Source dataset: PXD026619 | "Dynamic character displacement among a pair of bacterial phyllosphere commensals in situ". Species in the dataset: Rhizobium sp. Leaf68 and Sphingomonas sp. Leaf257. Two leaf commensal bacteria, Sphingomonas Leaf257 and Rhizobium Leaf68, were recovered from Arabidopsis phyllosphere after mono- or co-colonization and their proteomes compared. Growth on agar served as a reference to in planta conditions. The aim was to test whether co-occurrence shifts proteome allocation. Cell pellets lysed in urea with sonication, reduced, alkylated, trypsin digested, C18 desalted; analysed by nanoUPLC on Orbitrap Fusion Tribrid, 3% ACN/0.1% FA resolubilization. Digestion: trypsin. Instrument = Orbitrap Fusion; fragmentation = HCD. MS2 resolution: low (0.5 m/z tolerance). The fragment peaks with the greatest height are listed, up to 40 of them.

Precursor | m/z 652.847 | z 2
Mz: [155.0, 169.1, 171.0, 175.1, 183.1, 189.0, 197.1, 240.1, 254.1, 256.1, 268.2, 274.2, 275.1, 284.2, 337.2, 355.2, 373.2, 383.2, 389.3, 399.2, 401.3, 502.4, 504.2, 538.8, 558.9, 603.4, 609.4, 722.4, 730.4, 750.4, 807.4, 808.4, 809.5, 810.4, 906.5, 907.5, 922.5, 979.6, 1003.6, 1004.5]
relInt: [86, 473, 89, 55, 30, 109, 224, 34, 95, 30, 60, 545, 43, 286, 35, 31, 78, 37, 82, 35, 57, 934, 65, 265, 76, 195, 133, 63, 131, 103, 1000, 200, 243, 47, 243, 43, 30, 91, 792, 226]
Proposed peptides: {"STIPVGFVDDVR": "99%"}
Mods: none
Monoisotopic mass: 1303.6772 Da
Matched intensity: 71%
Bond coverage: 10 of 11
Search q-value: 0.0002
Precursor neutral mass: 1303.679 Da
Residues the ladder does not order: D10-V11
Labelled peaks:
171.0	b2-H2O+
175.1	y1+
189.0	b2+
256.1	y2-H2O+
274.2	y2+ or a3+
284.2	b3-H2O+
389.3	y3+
399.2	b4+
502.4	y9++
504.2	y4+
558.9	y10++
603.4	y5+
609.4	y11++
750.4	y6+
807.4	y7+
808.4	y7+ 13C
906.5	y8+
907.5	y8+ 13C
1003.6	y9+
1004.5	y9+ 13C